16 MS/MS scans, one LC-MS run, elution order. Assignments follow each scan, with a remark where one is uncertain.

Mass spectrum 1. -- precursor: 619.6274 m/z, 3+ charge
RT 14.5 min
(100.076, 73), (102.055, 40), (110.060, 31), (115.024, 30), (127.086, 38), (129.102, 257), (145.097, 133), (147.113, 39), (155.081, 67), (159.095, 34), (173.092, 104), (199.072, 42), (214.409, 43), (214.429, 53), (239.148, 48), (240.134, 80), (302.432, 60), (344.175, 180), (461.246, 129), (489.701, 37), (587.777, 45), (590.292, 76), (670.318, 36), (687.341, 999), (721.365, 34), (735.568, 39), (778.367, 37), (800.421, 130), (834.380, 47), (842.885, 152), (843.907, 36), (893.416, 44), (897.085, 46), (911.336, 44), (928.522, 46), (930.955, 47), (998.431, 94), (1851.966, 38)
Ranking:
#1 ATED[Dehydrated]EGSEQKIPEATNR | 0.35
#2 ATEDEGS[Dehydrated]EQKIPEATNR | 0.25
#3 ATEDEGSE[Dehydrated]QKIPEATNR | 0.15
#4 ATEDE[Dehydrated]GSEQKIPEATNR | 0.15
The fragments leave the site open.
Ion assignments for the first candidate:
461.25: y4
590.29: y5
687.34: y6
344.18: y6^2
800.42: y7
928.52: y8
778.37: y14^2
842.89: y15^2
893.42: y16^2
173.09: b2
670.32: y6-NH3
834.38: y15-NH3^2
155.08: b2-H2O
911.34: b9-H2O
145.10: a2
102.06: immonium E

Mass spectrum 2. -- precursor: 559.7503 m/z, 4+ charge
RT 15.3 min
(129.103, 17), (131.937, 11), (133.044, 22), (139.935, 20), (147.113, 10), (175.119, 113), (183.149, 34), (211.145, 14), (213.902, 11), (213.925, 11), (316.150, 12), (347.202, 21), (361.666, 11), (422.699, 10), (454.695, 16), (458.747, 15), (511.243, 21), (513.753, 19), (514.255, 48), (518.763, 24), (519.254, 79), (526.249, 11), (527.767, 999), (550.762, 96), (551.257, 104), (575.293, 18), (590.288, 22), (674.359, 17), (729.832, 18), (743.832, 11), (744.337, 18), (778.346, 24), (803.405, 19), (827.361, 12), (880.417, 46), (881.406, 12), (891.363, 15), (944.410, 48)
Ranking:
#1 TC[Carbamidomethyl]NHPVPQH[Carbamidomethyl]GGPFC[Carbamidomethyl]AGDATR | 0.15
#2 TC[Carbamidomethyl]NH[Carbamidomethyl]PVPQHGGPFC[Carbamidomethyl]AGDATR | 0.15
#3 [Carbamidomethyl]-TC[Carbamidomethyl]NHPVPQHGGPFC[Carbamidomethyl]AGDATR | 0.05
The fragments leave the site open.
Ion assignments for the first candidate:
175.12: y1
347.20: y3
519.25: y5
590.29: y6
743.83: b13^2
133.04: immonium C(cam)
744.34: b13^2+i

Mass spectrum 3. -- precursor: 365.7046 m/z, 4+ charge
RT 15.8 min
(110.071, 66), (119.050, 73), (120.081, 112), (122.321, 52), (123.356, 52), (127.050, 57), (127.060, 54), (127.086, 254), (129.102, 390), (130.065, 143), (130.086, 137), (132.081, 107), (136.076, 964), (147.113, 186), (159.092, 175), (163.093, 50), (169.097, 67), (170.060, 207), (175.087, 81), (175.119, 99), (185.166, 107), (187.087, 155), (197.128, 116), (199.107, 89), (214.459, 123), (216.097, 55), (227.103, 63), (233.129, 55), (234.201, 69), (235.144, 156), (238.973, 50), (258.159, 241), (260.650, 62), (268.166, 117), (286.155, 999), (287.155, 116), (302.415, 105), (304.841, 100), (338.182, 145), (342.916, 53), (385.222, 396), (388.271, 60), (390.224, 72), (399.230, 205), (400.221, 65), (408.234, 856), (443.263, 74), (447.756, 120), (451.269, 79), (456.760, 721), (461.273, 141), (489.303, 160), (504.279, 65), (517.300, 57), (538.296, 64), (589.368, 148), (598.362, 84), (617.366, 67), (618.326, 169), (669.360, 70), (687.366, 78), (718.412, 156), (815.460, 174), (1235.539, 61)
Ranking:
#1 VWVYPPEKK[Carbamidomethyl]EK | 0.65
#2 VWVYPPEKKE[Carbamidomethyl]K | 0.05
The fragments leave the site open.
Ion assignments for the first candidate:
147.11: y1
461.27: y3
589.37: y4
197.13: y4^3
718.41: y5
815.46: y6
408.23: y6^2
456.76: y7^2
304.84: y7^3
538.30: y8^2
286.16: b2
385.22: b3
129.10: y1-H2O
130.09: y1-NH3
443.26: y3-H2O
399.23: y6-H2O^2
447.76: y7-H2O^2
258.16: a2
199.11: internal-PE-CO
227.10: internal-PE
669.36: internal-PEKK[Carbamidomethyl]E
136.08: immonium Y
159.09: immonium W

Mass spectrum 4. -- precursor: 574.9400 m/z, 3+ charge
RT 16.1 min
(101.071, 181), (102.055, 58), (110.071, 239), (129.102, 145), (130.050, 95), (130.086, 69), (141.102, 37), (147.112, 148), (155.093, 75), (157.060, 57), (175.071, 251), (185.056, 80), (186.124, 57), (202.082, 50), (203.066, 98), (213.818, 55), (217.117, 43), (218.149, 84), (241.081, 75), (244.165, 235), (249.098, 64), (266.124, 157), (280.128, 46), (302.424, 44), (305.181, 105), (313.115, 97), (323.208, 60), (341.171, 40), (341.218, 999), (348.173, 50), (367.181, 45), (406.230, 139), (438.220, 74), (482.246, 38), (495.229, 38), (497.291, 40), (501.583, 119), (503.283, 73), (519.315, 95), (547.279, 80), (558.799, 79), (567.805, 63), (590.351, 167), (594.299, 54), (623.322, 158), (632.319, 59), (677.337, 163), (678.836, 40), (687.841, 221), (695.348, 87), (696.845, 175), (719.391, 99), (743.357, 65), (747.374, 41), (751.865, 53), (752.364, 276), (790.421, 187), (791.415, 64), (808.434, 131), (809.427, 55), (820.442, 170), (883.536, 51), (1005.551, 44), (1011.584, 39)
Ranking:
#1 DSQEEEK[Carbamidomethyl]TEALTSAK | 0.90
PTMs: carbamidomethylation on K7
Stretches of unproven order: D1-S2
Ion assignments:
147.11: y1
218.15: y2
305.18: y3
406.23: y4
519.32: y5
590.35: y6
719.39: y7
820.44: y8
1005.55: y9
503.28: y9^2
567.81: y10^2
632.32: y11^2
696.85: y12^2
203.07: b2
129.10: y1-H2O
130.09: y1-NH3
558.80: y10-H2O^2
623.32: y11-H2O^2
687.84: y12-H2O^2
751.87: y13-H2O^2
752.36: y13-NH3^2
185.06: b2-H2O
313.12: b3-H2O
175.07: a2
101.07: immonium Q
102.06: immonium E

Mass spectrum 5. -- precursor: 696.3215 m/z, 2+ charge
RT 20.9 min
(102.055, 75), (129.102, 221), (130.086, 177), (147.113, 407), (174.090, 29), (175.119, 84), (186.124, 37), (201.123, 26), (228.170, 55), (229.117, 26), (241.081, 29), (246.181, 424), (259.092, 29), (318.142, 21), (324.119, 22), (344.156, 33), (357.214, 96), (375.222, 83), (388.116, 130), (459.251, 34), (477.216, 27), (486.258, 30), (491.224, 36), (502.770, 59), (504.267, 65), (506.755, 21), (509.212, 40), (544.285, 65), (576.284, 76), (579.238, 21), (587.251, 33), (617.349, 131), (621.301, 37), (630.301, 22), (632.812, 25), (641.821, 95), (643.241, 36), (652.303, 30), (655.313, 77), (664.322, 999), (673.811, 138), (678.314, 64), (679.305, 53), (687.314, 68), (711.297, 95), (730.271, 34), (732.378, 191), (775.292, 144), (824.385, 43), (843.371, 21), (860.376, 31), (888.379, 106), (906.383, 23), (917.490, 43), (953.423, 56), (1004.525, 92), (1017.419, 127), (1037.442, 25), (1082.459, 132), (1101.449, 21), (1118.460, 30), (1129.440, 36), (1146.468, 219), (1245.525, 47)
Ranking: unidentified

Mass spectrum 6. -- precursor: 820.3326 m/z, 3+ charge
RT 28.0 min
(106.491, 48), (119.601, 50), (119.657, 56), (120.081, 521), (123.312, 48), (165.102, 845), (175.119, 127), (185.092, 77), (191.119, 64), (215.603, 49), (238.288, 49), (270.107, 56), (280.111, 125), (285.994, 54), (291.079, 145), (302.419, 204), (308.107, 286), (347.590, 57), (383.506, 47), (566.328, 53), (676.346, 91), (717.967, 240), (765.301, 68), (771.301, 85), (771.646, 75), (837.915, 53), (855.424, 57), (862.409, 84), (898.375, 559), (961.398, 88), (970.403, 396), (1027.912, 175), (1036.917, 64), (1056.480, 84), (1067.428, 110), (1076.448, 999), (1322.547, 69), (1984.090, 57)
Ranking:
#1 FC[Carbamidomethyl]PDGSPSEC[Carbamidomethyl]HEH[Carbamidomethyl]ADC[Carbamidomethyl]VLER | 0.35
Ion assignments:
175.12: y1
676.35: y5
862.41: y7
1056.48: y8
898.38: y14^2
970.40: y16^2
1027.91: y17^2
1076.45: y18^2
717.97: y18^3
308.11: b2
961.40: y16-H2O^2
1067.43: y18-H2O^2
280.11: a2
185.09: internal-SP
270.11: internal-PDG
120.08: immonium F

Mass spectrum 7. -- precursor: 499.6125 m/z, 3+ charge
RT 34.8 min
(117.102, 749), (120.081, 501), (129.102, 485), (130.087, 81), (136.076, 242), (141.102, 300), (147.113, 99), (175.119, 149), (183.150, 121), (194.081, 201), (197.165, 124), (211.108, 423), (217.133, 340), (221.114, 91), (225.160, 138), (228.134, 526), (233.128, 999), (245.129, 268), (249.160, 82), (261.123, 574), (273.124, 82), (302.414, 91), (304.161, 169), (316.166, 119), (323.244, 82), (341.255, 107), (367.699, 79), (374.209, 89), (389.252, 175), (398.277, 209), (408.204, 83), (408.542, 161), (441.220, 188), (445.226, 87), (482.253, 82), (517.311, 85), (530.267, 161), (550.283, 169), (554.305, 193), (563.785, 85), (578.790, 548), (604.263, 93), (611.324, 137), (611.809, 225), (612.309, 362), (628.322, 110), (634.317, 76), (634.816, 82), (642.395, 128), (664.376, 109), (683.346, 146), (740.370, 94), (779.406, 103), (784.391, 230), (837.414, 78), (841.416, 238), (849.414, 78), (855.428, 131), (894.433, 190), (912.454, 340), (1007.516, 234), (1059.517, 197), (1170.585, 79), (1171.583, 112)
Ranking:
#1 KLVPFATE[Carbamidomethyl]LHER | 0.60
Ion assignments:
175.12: y1
304.16: y2
441.22: y3
221.11: y3^2
554.31: y4
740.37: y5
841.42: y6
912.45: y7
1059.52: y8
530.27: y8^2
578.79: y9^2
628.32: y10^2
341.26: b3
225.16: b2-NH3
323.24: b3-H2O
316.17: internal-PFA
120.08: immonium F

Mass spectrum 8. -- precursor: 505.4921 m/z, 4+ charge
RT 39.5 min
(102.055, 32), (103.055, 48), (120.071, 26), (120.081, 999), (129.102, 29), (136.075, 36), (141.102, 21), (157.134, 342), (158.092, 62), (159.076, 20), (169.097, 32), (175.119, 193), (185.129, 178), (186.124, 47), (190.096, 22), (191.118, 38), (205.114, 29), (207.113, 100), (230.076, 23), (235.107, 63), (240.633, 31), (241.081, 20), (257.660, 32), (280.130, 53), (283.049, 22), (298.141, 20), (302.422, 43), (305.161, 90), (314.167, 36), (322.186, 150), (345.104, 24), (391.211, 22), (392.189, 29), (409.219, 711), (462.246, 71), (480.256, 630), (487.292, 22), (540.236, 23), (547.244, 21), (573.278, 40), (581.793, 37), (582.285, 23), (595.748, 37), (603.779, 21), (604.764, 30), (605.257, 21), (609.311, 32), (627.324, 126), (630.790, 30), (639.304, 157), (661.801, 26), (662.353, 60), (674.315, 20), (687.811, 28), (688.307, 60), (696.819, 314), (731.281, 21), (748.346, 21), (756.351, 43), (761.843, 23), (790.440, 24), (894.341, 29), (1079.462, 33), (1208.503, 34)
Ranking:
#1 ALEK[Carbamidomethyl]YKEENDDFASFR | 0.50
#2 ALEKYK[Carbamidomethyl]EENDDFASFR | 0.10
#3 ALE[Carbamidomethyl]KYKEENDDFASFR | 0.05
The fragments leave the site open.
Ion assignments for the first candidate:
175.12: y1
322.19: y2
409.22: y3
205.11: y3^2
480.26: y4
240.63: y4^2
627.32: y5
185.13: b2
314.17: b3
662.35: b5
790.44: b6
581.79: b9^2
639.30: b10^2
696.82: b11^2
158.09: y1-NH3
305.16: y2-NH3
391.21: y3-H2O
392.19: y3-NH3
462.25: y4-H2O
609.31: y5-H2O
573.28: b9-NH3^2
630.79: b10-NH3^2
687.81: b11-H2O^2
688.31: b11-NH3^2
761.84: b12-NH3^2
157.13: a2
159.08: internal-AS
207.11: internal-SF-CO
230.08: internal-ND
235.11: internal-SF
345.10: internal-NDD
102.06: immonium E
120.08: immonium F
136.08: immonium Y

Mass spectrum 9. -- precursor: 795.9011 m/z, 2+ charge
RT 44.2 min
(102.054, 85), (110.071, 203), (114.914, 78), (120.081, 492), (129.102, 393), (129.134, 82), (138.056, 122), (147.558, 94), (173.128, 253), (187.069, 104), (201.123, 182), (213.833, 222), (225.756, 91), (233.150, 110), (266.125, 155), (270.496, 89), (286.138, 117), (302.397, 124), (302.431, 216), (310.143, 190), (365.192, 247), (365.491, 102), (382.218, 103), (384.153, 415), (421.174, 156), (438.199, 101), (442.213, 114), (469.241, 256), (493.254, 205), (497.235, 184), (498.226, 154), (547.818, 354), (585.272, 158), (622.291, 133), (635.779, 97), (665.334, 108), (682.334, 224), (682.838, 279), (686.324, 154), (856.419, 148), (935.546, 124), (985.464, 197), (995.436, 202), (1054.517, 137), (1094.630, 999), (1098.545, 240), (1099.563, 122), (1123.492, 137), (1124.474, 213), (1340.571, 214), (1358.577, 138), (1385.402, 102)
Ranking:
#1 LNHQLEGLTFQM[Dioxidation]K | 0.90
PTMs: dioxidation on M12
Stretches of unproven order: L1-N2, G7-L8, M12-K13
Ion assignments:
310.14: y2
438.20: y3
585.27: y4
686.32: y5
856.42: y7
985.46: y8
1098.55: y9
682.33: y11^2
365.19: b3
493.25: b4
129.10: y1-H2O
421.17: y3-NH3
102.05: immonium E
110.07: immonium H
120.08: immonium F
682.84: y11^2+i

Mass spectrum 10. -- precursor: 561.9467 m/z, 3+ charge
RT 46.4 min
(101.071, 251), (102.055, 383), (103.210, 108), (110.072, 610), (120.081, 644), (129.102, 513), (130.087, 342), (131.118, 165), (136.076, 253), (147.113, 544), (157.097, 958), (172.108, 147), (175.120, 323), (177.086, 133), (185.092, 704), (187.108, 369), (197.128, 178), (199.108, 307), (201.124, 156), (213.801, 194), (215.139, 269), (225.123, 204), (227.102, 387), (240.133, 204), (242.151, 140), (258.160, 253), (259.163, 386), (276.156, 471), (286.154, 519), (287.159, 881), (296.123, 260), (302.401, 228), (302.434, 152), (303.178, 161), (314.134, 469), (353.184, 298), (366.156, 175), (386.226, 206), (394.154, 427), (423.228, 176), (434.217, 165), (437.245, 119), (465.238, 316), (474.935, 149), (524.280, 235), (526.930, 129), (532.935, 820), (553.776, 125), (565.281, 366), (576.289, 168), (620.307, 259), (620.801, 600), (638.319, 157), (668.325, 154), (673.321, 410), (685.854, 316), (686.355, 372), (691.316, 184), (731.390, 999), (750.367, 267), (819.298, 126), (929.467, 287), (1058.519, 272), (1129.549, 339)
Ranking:
#1 SPELQAEAK[Carbamidomethyl]SYFEK | 0.75
Ion assignments:
147.11: y1
276.16: y2
423.23: y3
673.32: y5
929.47: y7
465.24: y7^2
1058.52: y8
1129.55: y9
565.28: y9^2
685.85: y11^2
750.37: y12^2
532.94: y13^3
185.09: b2
314.13: b3
129.10: y1-H2O
130.09: y1-NH3
620.31: y10-H2O^2
620.80: y10-NH3^2
296.12: b3-H2O
157.10: a2
668.33: internal-PELQAE
101.07: immonium Q
102.06: immonium E
120.08: immonium F
136.08: immonium Y
686.36: y11^2+i

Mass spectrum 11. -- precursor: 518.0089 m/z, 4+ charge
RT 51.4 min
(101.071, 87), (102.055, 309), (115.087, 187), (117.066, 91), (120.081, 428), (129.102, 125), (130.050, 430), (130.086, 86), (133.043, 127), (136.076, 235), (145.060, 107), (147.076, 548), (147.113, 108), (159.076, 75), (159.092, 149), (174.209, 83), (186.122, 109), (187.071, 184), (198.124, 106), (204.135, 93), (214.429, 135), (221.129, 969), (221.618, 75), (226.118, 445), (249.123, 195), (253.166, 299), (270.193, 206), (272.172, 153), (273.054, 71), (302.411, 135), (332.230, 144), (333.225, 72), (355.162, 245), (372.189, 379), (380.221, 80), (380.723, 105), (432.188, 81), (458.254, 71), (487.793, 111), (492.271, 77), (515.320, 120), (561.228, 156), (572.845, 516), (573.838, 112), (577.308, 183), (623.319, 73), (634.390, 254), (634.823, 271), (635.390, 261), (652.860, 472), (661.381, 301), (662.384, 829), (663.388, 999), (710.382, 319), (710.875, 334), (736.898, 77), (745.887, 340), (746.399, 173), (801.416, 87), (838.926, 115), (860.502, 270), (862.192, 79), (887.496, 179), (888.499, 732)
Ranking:
#1 TFGSGEADC[Carbamidomethyl]GLRPLFEK[Carbamidomethyl]K | 0.75
Ion assignments:
147.11: y1
332.23: y2
487.79: y7^2
572.85: y9^2
652.86: y10^2
745.89: y12^2
838.93: y14^2
249.12: b2
129.10: y1-H2O
130.09: y1-NH3
801.42: y13-H2O^2
432.19: b5-H2O
561.23: b6-H2O
221.13: a2
102.06: immonium E
120.08: immonium F
133.04: immonium C(cam)

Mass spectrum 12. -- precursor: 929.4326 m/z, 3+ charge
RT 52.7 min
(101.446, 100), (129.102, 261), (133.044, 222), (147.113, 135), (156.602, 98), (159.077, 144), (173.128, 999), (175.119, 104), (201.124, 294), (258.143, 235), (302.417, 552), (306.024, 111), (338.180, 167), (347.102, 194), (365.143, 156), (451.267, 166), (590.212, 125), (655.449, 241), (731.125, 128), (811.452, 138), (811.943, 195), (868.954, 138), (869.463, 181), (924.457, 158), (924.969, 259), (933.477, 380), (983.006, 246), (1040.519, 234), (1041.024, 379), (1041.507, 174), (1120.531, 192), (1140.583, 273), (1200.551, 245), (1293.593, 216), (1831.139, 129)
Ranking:
#1 SLGEC[Carbamidomethyl]C[Carbamidomethyl]DVEDSTTC[Carbamidomethyl]FNAK[Carbamidomethyl]GPLLKK | 0.30
#2 SLGEC[Carbamidomethyl]C[Carbamidomethyl]DVEDSTTC[Carbamidomethyl]FNAKGPLLK[Carbamidomethyl]K | 0.05
The fragments leave the site open.
Ion assignments for the first candidate:
147.11: y1
655.45: y6
811.45: y14^2
868.95: y15^2
933.48: y16^2
983.01: y17^2
1040.52: y18^2
1120.53: y19^2
1200.55: y20^2
1293.59: y22^2
201.12: b2
258.14: b3
129.10: y1-H2O
924.46: y16-H2O^2
924.97: y16-NH3^2
173.13: a2
347.10: internal-GEC[Carbamidomethyl]
133.04: immonium C(cam)
869.46: y15^2+i
1041.02: y18^2+i

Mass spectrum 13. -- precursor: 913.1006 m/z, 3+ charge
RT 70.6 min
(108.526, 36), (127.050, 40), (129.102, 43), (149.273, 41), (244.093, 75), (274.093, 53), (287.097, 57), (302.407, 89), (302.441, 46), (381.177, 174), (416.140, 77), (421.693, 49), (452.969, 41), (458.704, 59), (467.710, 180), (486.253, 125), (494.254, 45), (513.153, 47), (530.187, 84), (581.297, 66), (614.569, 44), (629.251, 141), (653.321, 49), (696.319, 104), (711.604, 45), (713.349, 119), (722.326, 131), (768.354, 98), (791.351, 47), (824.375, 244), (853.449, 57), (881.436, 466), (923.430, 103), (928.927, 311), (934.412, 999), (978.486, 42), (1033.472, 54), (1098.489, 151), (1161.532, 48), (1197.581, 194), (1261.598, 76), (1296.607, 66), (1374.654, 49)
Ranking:
#1 EGVQKED[Dehydrated]IPPADLSDQVPDTESETR | 0.20
#2 EGVQKE[Dehydrated]DIPPADLSDQVPDTESETR | 0.10
#3 E[Dehydrated]GVQKEDIPPADLSDQVPDTESETR | 0.10
The fragments leave the site open.
Ion assignments for the first candidate:
722.33: y6
934.41: y8
467.71: y8^2
1033.47: y9
1161.53: y10
928.93: y17^2
1098.49: y20^2
768.35: b7
881.44: b8
978.49: b9
1261.60: b12
458.70: y8-H2O^2
653.32: b6-H2O
244.09: internal-DQ
381.18: internal-PPAD

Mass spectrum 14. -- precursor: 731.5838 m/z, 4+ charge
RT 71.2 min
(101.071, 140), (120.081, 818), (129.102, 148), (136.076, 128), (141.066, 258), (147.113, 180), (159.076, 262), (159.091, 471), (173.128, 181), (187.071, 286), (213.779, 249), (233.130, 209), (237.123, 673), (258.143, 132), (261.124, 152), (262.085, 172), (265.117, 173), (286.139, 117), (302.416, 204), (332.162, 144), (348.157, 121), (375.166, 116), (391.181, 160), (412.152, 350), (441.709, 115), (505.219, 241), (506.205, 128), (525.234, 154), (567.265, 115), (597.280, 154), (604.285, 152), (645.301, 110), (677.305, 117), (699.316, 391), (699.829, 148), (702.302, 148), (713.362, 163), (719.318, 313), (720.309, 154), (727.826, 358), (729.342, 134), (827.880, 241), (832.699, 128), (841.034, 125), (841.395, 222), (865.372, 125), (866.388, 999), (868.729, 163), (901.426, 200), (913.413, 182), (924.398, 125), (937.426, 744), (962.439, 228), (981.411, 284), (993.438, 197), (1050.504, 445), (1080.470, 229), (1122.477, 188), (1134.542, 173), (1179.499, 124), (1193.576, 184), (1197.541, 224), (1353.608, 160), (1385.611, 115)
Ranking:
#1 ADVQAHGEGQEFSITC[Carbamidomethyl]LVDEEEM[Oxidation]K[Carbamidomethyl]K | 0.55
#2 ADVQAHGEGQEFSITC[Carbamidomethyl]LVDEE[Carbamidomethyl]EM[Oxidation]KK | 0.05
#3 ADVQAHGEGQEFSITC[Carbamidomethyl]LVDEEE[Carbamidomethyl]M[Oxidation]KK | 0.05
#4 ADVQAHGEGQEFSITC[Carbamidomethyl]LVDE[Carbamidomethyl]EEM[Oxidation]KK | 0.05
The fragments leave the site open.
Ion assignments for the first candidate:
147.11: y1
866.39: y6
981.41: y7
1080.47: y8
1193.58: y9
597.28: y9^2
1353.61: y10
677.31: y10^2
727.83: y11^2
827.88: y13^2
901.43: y14^2
187.07: b2
286.14: b3
865.37: b9
993.44: b10
1122.48: b11
129.10: y1-H2O
645.30: y10-CH4SO^2
719.32: y11-NH3^2
604.29: b6-H2O
913.41: b17-H2O^2
159.08: a2
258.14: a3
375.17: internal-ITC[Carbamidomethyl]
101.07: immonium Q
120.08: immonium F

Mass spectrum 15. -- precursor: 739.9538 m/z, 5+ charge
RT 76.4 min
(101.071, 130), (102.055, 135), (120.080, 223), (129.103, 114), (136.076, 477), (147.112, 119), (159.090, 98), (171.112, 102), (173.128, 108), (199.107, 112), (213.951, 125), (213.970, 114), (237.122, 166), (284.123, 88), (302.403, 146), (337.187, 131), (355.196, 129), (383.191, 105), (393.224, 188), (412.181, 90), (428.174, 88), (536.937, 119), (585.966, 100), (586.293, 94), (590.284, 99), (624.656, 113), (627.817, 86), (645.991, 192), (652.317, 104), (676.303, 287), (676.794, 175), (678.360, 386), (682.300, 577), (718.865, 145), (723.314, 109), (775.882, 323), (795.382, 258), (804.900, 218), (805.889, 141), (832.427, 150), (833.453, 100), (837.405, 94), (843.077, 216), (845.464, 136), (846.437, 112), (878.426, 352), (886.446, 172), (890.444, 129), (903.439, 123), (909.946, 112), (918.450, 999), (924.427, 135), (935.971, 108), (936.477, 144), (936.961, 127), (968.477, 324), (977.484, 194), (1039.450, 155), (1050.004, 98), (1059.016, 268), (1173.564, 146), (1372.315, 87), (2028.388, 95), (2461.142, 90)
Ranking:
#1 KLC[Carbamidomethyl]M[Oxidation]AALK[Carbamidomethyl]HQPQEFPTYVEPTNDEIC[Carbamidomethyl]EAFR | 0.20
#2 KLC[Carbamidomethyl]M[Oxidation]AALKH[Carbamidomethyl]QPQEFPTYVEPTNDEIC[Carbamidomethyl]EAFR | 0.15
The fragments leave the site open.
Ion assignments for the first candidate:
393.22: y3
682.30: y5
795.38: y6
924.43: y7
1039.45: y8
676.30: y11^2
627.82: b10^2
804.90: b13^2
536.94: b13^3
878.43: b14^2
585.97: b14^3
977.48: b16^2
1059.02: b17^2
886.45: b22^3
918.45: b15-NH3^2
968.48: b16-H2O^2
1050.00: b17-H2O^2
171.11: internal-PT-CO
199.11: internal-PT
428.17: internal-PTND
590.28: internal-PTYVE
101.07: immonium Q
102.06: immonium E
120.08: immonium F
136.08: immonium Y

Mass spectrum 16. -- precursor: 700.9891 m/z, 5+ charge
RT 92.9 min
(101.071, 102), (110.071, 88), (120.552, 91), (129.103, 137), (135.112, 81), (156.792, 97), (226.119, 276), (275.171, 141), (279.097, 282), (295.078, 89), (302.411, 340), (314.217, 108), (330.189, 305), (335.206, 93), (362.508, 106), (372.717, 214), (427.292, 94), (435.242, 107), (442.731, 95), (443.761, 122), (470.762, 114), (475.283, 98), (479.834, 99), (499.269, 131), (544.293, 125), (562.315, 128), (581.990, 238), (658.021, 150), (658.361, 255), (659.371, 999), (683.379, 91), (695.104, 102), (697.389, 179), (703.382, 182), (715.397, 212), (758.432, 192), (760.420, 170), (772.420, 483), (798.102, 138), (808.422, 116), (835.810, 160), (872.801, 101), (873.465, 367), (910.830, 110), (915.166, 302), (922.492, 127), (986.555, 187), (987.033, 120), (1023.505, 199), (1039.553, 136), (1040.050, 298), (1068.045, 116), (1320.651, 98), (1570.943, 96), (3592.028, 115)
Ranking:
#1 KK[Carbamidomethyl]TDELPQLVTLPHPNLHGPEILDVPSTVQK | 0.30
Ion assignments:
275.17: y2
475.28: y4
562.32: y5
659.37: y6
330.19: y6^2
758.43: y7
873.47: y8
986.56: y9
760.42: y14^2
922.49: y17^2
1039.55: y19^2
314.22: b2
772.42: b6
435.24: b7^2
499.27: b8^2
915.17: b24^3
129.10: y1-H2O
683.38: y13-NH3^2
697.39: parent-H2O^5
226.12: internal-PQ
427.29: internal-LVTL
101.07: immonium Q
110.07: immonium H
1040.05: y19^2+i

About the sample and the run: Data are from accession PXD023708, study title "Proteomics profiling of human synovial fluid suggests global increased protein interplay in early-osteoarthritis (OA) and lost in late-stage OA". The sample is from Homo sapiens. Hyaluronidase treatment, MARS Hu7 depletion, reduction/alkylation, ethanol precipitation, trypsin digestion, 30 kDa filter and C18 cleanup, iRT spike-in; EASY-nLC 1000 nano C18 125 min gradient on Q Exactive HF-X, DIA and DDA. Protein cleavage by trypsin. Note that the data were acquired on Q Exactive HF-X with HCD fragmentation.